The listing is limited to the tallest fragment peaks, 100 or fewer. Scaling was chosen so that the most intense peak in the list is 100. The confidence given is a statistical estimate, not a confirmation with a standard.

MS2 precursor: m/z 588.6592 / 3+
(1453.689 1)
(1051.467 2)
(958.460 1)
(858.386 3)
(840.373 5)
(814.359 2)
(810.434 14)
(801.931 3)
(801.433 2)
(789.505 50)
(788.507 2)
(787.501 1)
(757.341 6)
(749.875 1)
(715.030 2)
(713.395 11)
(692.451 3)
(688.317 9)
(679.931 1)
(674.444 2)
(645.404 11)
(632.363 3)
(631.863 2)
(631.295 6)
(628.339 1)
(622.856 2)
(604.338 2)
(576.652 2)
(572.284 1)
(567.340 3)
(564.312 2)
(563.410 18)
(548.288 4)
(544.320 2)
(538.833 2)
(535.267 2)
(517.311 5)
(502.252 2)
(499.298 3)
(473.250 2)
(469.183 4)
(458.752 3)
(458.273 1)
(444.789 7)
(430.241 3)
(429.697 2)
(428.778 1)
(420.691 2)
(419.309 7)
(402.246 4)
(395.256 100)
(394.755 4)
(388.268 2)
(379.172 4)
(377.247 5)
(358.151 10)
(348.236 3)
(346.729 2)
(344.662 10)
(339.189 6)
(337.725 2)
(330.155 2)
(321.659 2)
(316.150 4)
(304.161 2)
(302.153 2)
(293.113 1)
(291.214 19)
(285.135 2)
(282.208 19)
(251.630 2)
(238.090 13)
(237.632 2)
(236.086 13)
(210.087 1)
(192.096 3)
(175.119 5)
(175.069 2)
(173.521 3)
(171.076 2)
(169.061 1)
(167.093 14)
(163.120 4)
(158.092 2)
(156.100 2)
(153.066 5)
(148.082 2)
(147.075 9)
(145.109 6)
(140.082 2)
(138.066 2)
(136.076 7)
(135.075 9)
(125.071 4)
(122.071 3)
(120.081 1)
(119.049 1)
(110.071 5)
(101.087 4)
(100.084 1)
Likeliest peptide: (+144.10)-H(+57.02)YEGSTVPEK(+144.10)K(+144.10)
Chance of being right: 0.90
Calculated mass: 1762.9579 Da
Precursor mass error: -1.2 ppm
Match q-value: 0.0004
Source protein: Haptoglobin (HP, P00738)
Protein positions: 312-322
Taxon: Homo sapiens
Neutral mass: 1762.956 Da
Order taken from the database: S5-T6
Identified fragments: 110.07 immonium H, 136.08 immonium Y, 145.11 intact tag, 251.63 b2^2, 282.21 y2^2, 291.21 y1, 293.11 YE internal, 316.15 b3^2, 337.73 y3-18^2, 339.19 b1, 344.66 b4^2, 346.73 y3^2, 379.17 b5-18^2, 395.26 y4^2, 402.25 EK(+144.10) internal, 429.70 b6-18^2, 444.79 y5^2, 499.30 PEK(+144.10) internal, 502.25 b2, 538.83 y7^2, 563.41 y2, 567.34 y8^2, 622.86 y9-18^2, 631.30 b3, 631.86 y9^2, 674.44 y3-18, 688.32 b4, 692.45 y3, 713.40 y10^2, 757.34 b5-18, 789.51 y4, 858.39 b6-18

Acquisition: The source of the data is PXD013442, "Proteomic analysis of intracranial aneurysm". The sample material stems from Homo sapiens. The sample: material: brain vessel tissue; groups in itraq mix: control and three intracranial aneurysm subgroups (pooled). Cleaved with trypsin. Tandem mass spectra were obtained on LTQ Orbitrap by means of HCD fragmentation.